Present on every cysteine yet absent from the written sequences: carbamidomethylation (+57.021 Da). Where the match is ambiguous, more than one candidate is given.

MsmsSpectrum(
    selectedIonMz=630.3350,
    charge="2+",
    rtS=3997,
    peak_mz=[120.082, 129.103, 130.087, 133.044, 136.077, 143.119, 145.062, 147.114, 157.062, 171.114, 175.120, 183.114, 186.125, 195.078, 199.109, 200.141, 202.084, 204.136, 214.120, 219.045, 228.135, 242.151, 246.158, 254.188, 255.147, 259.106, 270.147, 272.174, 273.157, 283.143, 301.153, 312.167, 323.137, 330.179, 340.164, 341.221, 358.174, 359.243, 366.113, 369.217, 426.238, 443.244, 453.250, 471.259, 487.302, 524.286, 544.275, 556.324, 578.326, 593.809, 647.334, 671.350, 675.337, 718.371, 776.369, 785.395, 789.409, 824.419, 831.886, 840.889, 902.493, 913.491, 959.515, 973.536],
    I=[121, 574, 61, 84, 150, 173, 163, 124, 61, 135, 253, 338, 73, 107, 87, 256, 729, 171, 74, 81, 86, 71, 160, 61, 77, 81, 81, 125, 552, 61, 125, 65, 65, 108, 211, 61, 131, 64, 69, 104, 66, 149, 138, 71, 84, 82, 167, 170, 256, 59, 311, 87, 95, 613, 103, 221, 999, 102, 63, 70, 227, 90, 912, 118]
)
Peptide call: SGGVGLAACQIAR (very strong)
PTMs: only the fixed ones
Molecular formula: C51H90N18O17S
Bonds covered: 11 of 12
From protein: Quinone oxidoreductase (CRYZ, Q08257)
Species: Homo sapiens
Precursor neutral mass: 1258.655 Da
Peak identities: imm(C(cam)) = 133.044, int(GL-CO) = 143.119, b2 = 145.062, int(GL) = 171.114, y1 = 175.120, b3 = 202.084, int(GGV) = 214.120, int(QI) = 242.151, y2 = 246.158, a4 = 273.157, b4-H2O = 283.143, b4 = 301.153, a5 = 330.179, b5-H2O = 340.164, int(VGLA) = 341.221, b5 = 358.174, y3 = 359.243, b6-H2O = 453.250, b6 = 471.259, y4 = 487.302, b7-H2O = 524.286, y5 = 647.334, y6 = 718.371, y7 = 789.409, y8 = 902.493, y9 = 959.515

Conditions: Organism(s): Homo sapiens. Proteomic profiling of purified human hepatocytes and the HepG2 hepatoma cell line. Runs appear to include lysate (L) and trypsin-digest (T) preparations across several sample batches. Conditions of this sample: method: Q Exactive, LC-MS/MS. Precursor fragmentation: HCD.